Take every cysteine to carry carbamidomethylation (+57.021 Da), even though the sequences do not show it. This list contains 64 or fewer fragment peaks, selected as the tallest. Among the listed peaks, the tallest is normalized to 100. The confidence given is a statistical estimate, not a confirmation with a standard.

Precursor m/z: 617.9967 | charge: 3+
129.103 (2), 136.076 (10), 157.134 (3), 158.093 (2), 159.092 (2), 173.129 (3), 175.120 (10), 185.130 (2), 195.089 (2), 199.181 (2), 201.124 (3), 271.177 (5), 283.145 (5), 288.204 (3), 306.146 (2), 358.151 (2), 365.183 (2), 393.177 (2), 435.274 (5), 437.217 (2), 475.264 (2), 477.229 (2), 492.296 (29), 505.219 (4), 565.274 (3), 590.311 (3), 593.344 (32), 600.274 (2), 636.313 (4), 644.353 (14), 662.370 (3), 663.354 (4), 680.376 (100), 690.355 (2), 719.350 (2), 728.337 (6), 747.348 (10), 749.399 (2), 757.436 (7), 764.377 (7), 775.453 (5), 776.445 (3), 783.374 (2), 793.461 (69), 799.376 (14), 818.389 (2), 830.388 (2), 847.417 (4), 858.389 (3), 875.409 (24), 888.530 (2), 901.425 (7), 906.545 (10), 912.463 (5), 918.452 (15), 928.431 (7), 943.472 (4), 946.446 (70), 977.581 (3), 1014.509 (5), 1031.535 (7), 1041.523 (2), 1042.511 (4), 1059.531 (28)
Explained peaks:
immonium Y	136.076
internal-AL-CO	157.134
y_1-NH3	158.093
internal-LS-CO	173.129
y_1	175.120
internal-AL	185.130
internal-GH	195.089
internal-LS	201.124
y_2-NH3	271.177
a_2	283.145
y_2	288.204
internal-TGF	306.146
internal-YGH	358.151
internal-STGF	393.177
y_3	435.274
internal-GHLE	437.217
y_4-NH3	475.264
a_4	477.229
y_4	492.296
b_4	505.219
y_5	593.344
y_6-H2O	662.370
y_6-NH3	663.354
y_6	680.376
a_6	719.350
b_6	747.348
y_7-H2O	775.453
y_7-H2O M+1	776.445
y_7	793.461
a_7	847.417
b_7-NH3	858.389
b_7	875.409
y_8-H2O	888.530
y_8	906.545
a_8	918.452
b_8-H2O	928.431
b_8	946.446
y_9	977.581
a_9	1031.535
b_9-H2O	1041.523
b_9-NH3	1042.511
b_9	1059.531
What it could be:
- FYGHLEQALLSTGFIR - secure, 99%
Elemental formula: C87H130N22O23; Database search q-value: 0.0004; Protein: tRNA (cytidine/uridine-2'-O-)-methyltransferase TrmJ (trmJ, A0A7H8UL56); Protein positions: 185-200; Species: Enterobacter cloacae; Order not shown by the fragments: F1-H4, L5-E6

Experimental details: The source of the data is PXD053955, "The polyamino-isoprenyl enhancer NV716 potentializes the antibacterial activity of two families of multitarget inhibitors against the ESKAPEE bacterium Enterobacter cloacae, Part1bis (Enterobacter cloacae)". Species of origin: Enterobacter cloacae. Conditions of this sample: strain: ATCC 23355; material: cell lysate; extract: streptavidin enrichment of click-labelled proteins. The enzyme used for digestion was trypsin. MS/MS acquired on Q Exactive Plus. Fragment peaks have been charge-reduced to 1+ wherever their charge could be determined.